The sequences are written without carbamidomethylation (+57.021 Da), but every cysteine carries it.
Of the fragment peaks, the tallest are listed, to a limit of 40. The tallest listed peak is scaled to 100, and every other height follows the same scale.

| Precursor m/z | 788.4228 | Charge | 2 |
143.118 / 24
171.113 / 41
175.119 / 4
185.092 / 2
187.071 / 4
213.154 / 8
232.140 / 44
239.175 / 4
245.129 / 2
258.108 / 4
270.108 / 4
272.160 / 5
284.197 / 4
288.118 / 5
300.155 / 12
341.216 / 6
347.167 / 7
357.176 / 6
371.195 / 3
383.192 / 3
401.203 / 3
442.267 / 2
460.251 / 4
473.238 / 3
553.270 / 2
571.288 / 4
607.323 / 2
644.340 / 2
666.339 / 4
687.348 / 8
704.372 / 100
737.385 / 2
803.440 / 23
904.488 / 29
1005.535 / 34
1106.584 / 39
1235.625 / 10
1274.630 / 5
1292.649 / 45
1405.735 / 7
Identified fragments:
175.119  y(1) +R
232.140  y(2) +G
347.167  y(3) +D
460.251  y(4) +L
607.323  y(5) +F
704.372  y(6) +P
803.440  y(7) +V
904.488  y(8) +T
1005.535  y(9) +T
1106.584  y(10) +T
1235.625  y(11) +E
1292.649  y(12) +G
1405.735  y(13) +I
171.113  b(2) +AV
284.197  b(3) +I
341.216  b(4) +G
687.348  y(6)-NH3
1274.630  y(12)-H2O
143.118  a(2)
187.071  int(GE)
245.129  int(PF)
270.108  int(GET-H2O)
288.118  int(GET)
300.155  int(IGE)
401.203  int(IGET)
473.238  int(PFLD)
First choice: AVIGETTTVPFLDGR
Conf.: 99%
Could also be: n/a
Mods: none | Formula: C70H114N18O23 | Error: +0.4 ppm | Protein match: Uncharacterized protein (DPMN_194090, A0A9D3Y3I4) | Protein's organism: Dreissena polymorpha | Precursor neutral mass: 1574.831 Da

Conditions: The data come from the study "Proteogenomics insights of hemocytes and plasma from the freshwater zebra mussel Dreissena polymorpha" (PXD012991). The sample derives from Dreissena polymorpha. Digestion enzyme: trypsin. Instrument for these spectra: Q Exactive.